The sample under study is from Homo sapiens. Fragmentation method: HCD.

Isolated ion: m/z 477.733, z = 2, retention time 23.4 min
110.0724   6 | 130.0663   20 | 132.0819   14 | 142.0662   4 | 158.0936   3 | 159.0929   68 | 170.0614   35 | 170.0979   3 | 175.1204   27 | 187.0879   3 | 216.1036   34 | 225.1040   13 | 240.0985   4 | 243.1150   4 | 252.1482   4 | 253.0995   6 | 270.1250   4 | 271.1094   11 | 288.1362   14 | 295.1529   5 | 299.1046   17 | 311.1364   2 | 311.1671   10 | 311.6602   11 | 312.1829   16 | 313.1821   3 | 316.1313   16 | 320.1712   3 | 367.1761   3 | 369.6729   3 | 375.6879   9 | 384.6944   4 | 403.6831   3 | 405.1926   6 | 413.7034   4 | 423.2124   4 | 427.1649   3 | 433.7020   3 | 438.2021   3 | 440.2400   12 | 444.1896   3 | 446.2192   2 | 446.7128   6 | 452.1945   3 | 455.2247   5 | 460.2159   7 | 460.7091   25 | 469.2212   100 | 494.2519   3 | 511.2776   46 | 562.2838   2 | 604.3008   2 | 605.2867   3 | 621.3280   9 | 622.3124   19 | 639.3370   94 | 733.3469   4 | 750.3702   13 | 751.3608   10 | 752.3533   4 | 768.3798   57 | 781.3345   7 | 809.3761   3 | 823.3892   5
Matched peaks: 110.0724 -> imm(H) | 158.0936 -> y1-NH3 | 159.0929 -> imm(W) | 175.1204 -> y1 | 288.1362 -> a2 | 295.1529 -> y2-NH3 | 311.6602 -> y5-NH3^2 | 312.1829 -> y2 | 316.1313 -> b2 | 320.1712 -> y5^2 | 375.6879 -> y6-H2O^2 | 384.6944 -> y6^2 | 423.2124 -> y3-NH3 | 427.1649 -> b3-NH3 | 440.2400 -> y3 | 444.1896 -> b3 | 469.2212 -> parent-NH3^2 | 494.2519 -> y4-NH3 | 511.2776 -> y4 | 622.3124 -> y5-NH3 | 639.3370 -> y5 | 750.3702 -> y6-H2O | 751.3608 -> y6-NH3 | 768.3798 -> y6
Putative peptide: WEQAQHR
Estimated confidence: near certain
Modified residues: none; Theoretical neutral mass: 953.4468 Da; Bonds covered: 6 of 6; From protein: Interleukin-9 receptor (IL9R, Q01113); Protein positions: 192-198; Neutral mass: 953.451 Da